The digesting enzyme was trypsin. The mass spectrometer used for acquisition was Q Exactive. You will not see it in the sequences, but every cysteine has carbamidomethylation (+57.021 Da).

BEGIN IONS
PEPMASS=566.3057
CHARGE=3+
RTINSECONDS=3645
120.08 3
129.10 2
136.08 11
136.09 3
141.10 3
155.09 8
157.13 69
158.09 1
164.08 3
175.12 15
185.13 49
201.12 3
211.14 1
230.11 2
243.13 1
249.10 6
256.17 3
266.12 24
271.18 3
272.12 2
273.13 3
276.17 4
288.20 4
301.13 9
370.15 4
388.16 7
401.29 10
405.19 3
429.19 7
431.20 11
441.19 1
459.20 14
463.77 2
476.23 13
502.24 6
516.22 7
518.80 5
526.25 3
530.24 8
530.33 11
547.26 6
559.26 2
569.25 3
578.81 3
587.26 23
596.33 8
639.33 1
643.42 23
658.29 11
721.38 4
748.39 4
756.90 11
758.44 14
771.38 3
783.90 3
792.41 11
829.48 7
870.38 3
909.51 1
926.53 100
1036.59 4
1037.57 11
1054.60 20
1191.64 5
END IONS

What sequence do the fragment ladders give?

The precursor at m/z 566.3057, charge 3+, has a neutral mass of 1695.895 Da.

The y-ion series, read from the C-terminus, with a start of 19.018 (water plus a proton):
y1 175.12: +156.10 = R
y2 288.20: +113.08 = L/I
y3 401.29: +113.09 = L/I
y4 530.33: +129.04 = E
y5 643.42: +113.09 = L/I
y6 758.44: +115.02 = D
y7 829.48: +71.04 = A
y8 926.53: +97.05 = P
y9 1054.60: +128.07 = Q
y10 1191.64: +137.04 = H
From the final y ion to the whole peptide (MH+): 505.26 = a gap, not read here

For the b series, read from the N-terminus and start from a proton (1.007):
b2 185.13: +184.12 = a gap consistent with A + L/I
b3 256.17: +71.04 = A
b? 771.38: +515.21 = a gap, not read here

b 256.17 plus y 1191.64 differs from the neutral mass plus two protons by 250.10 = a gap consistent with S + Y

From these steps alone: [184.12]A[250.10]HQPADLELLR. Read L as L or I.

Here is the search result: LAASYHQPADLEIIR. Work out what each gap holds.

LA accounts for the 184.12 gap (calc. 184.121).
SY accounts for the 250.10 gap (calc. 250.095).
Calculated mass 1695.894 Da; observed 1695.895 Da.

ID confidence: confident
Explained peaks:
136.08,Imm-Y
157.13,a2
158.09,y1-NH3
175.12,y1
185.13,b2
230.11,int. AAS
243.13,int. LE
256.17,b3
266.12,int. HQ
271.18,y2-NH3
273.13,int. YH-CO
288.20,y2
301.13,int. YH
370.15,int. SYH-H2O
388.16,int. SYH
401.29,y3
429.19,int. YHQ
459.20,int. ASYH
463.77,y8++
516.22,int. SYHQ
518.80,y9-H2O++
526.25,int. PADLE
530.33,y4
596.33,y10++
639.33,int. PADLEI
643.42,y5
721.38,y12++
748.39,y13-NH3++
756.90,y13++
758.44,y6
771.38,b7
783.90,y14-NH3++
792.41,y14++
829.48,y7
909.51,y8-NH3
926.53,y8
1037.57,y9-NH3
1054.60,y9
1191.64,y10